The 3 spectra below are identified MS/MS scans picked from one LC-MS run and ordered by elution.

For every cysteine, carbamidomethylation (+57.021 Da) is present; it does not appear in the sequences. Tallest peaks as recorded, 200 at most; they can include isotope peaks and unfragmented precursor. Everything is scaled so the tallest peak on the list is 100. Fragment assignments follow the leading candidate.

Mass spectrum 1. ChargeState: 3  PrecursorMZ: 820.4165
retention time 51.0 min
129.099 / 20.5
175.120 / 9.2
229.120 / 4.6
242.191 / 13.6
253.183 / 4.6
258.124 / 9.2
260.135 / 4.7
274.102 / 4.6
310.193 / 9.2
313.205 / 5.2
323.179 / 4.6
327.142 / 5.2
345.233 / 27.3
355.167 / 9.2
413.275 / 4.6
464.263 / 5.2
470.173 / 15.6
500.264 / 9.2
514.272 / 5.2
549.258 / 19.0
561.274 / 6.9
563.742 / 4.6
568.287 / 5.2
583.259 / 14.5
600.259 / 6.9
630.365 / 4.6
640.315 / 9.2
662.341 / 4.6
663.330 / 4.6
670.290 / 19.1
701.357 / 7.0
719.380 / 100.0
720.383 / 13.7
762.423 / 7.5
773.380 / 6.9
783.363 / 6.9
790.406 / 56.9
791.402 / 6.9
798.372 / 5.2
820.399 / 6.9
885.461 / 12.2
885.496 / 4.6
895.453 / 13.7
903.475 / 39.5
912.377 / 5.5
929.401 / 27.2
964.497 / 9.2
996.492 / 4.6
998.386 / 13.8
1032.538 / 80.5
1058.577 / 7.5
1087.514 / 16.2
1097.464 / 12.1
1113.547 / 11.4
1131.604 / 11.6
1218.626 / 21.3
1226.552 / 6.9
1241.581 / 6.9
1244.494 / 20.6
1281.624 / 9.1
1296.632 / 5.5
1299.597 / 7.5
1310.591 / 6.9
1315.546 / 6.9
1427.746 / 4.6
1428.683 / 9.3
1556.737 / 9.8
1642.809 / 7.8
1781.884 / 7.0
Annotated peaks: 175.120 is y1, 662.341 is y6, 719.380 is y7, 790.406 is y8, 903.475 is y9, 1032.538 is y10, 1131.604 is y11, 1218.626 is y12, 895.453 is b8, 1113.547 is b10, 1241.581 is b11, 1556.737 is b14, 701.357 is y7-H2O, 773.380 is y8-NH3, 885.461 is y9-H2O, 964.497 is b9-H2O, 229.120 is int(DL), 274.102 is int(TDG), 470.173 is int(PPCD), 670.290 is int(PPCDLS), 720.383 is y7+i
Candidate: ALKPPCDLSMQSVEIAGTTDGIR [very likely]
Molecular formula: C103H175N29O36S2; Precursor mass error: +3.3 ppm; Bond coverage: 10 of 22; Precursor neutral mass: 2458.228 Da

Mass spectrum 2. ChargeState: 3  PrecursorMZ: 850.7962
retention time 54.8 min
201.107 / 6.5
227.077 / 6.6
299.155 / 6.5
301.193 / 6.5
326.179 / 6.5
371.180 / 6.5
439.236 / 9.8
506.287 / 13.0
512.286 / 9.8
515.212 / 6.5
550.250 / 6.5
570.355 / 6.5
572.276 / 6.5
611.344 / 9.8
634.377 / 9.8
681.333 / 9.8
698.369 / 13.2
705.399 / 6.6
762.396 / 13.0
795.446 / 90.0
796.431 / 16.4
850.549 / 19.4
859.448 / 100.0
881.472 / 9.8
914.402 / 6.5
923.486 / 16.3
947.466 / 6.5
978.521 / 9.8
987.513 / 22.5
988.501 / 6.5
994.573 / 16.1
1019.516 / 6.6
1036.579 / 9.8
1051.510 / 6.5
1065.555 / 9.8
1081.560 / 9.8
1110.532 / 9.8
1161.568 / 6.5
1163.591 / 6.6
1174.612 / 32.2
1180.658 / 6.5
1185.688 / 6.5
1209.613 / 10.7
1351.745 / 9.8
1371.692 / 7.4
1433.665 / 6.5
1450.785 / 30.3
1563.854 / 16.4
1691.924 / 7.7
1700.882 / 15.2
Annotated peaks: 762.396 is y8, 859.448 is y9, 987.513 is y10, 881.472 is b8, 994.573 is b9, 1180.658 is b11, 1351.745 is b13, 1450.785 is b14, 1563.854 is b15, 1691.924 is b16, 795.446 is y9-CH4SO, 978.521 is b20-H2O(2+)
Candidate: LKPEQLGDISVGNVLQPGAGAIM[Oxidation]AR [very likely]
Molecular formula: C110H188N32O35S; Precursor mass error: +1.3 ppm; Bond coverage: 8 of 24; Precursor neutral mass: 2549.367 Da

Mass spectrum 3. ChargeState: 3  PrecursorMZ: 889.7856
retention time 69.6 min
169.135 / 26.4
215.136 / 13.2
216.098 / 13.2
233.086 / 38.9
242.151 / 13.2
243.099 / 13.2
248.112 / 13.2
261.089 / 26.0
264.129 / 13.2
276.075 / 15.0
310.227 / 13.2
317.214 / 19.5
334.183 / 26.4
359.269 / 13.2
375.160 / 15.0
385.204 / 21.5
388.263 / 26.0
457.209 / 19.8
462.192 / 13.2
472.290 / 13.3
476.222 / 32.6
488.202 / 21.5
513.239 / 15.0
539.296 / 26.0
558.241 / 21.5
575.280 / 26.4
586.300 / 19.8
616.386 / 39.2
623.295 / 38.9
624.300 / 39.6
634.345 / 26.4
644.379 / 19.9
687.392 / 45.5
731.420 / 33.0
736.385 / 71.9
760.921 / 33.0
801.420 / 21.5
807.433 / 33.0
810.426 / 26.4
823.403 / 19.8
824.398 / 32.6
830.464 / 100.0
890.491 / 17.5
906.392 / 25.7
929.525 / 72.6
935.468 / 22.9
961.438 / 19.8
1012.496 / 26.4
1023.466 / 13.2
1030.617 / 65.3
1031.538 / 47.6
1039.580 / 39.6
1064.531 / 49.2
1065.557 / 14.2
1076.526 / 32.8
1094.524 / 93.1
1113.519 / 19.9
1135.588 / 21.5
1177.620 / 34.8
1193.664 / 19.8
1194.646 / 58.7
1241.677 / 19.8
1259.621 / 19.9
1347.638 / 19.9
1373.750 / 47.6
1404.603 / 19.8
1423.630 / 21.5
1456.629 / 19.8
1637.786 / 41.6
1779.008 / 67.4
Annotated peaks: 317.214 is y3, 388.263 is y4, 830.464 is y8, 929.525 is y9, 1193.664 is y11, 476.222 is b4, 623.295 is b5, 736.385 is b6, 823.403 is b7, 1259.621 is b11, 1637.786 is b14, 1094.524 is b10-H2O, 334.183 is a3, 242.151 is int(AVA)
Candidate: [Gln->pyro-Glu]-QIHNFISTSTFSQYTVVDDIAVAK [very likely]
Molecular formula: C121H183N29O39; Precursor mass error: +4.6 ppm; Bond coverage: 11 of 23; Precursor neutral mass: 2666.335 Da

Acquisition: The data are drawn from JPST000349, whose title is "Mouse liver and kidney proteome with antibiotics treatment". Taxonomy: Mus musculus. The study asks how dysbiosis (altered gut flora, for example after antibiotic treatment) changes protein levels in mouse liver and kidney, focusing on drug-metabolizing enzymes and transporters relevant to pharmacokinetics. Proteins were digested with trypsin. Instrument for these spectra: TripleTOF 5600.